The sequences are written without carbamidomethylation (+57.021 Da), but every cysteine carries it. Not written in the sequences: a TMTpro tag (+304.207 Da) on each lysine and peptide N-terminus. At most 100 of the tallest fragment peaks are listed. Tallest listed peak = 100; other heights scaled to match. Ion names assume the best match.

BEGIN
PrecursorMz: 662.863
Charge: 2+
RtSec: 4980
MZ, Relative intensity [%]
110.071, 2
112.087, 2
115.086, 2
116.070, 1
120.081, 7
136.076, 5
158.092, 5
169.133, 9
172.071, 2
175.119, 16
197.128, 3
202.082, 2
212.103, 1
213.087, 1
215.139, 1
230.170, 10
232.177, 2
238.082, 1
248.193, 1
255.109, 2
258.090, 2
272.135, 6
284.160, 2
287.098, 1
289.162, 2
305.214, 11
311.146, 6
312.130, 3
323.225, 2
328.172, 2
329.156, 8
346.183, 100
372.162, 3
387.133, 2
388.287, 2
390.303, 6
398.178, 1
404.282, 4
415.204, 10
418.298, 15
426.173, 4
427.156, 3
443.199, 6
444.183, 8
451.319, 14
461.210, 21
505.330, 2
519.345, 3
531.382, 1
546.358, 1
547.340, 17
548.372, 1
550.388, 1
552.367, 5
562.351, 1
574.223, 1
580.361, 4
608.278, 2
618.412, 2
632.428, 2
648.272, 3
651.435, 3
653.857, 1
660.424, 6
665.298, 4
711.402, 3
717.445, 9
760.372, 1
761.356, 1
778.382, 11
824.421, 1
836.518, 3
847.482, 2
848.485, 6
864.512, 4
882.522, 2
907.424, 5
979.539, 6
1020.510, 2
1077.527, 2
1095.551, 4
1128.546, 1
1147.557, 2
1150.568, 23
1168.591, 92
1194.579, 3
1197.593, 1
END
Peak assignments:
y1 175.119
y2 289.162
y3 346.183
y4 461.210
y5 608.278
y6 665.298
y7 778.382
y8 907.424
b1 418.298
b2 547.340
b3 660.424
b4 717.445
b5 864.512
b6 979.539
y1-NH3 158.092
y2-NH3 272.135
y3-H2O 328.172
y3-NH3 329.156
y4-H2O 443.199
y4-NH3 444.183
y6-NH3 648.272
y7-NH3 761.356
a1 390.303
a2 519.345
a3 632.428
a5 836.518
p-H2O^2 653.857
int. GN 172.071
int. N(deam)GN 287.098
immonium R-NH3 112.087
immonium F 120.081
tag ion 305.214
Leading candidate: LEIGFN(deam)GNR (0.99)
Formula: C52[13C]7H94N14[15N]2O18 | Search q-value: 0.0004 | Protein: Transmembrane 9 superfamily member 3 (Tm9sf3, Q9ET30) | Location: 159-167 | Protein's organism: Mus musculus | Measured neutral mass: 1323.711 Da

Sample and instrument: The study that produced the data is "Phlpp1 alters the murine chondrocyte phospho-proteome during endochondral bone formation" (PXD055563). The sample was sourced from Mus musculus. Recorded for this sample: material: chondrocytes; extract: total protein (unenriched); fraction: 04. Proteins were subjected to digestion with trypsin. Instrument of acquisition: Orbitrap Fusion Lumos.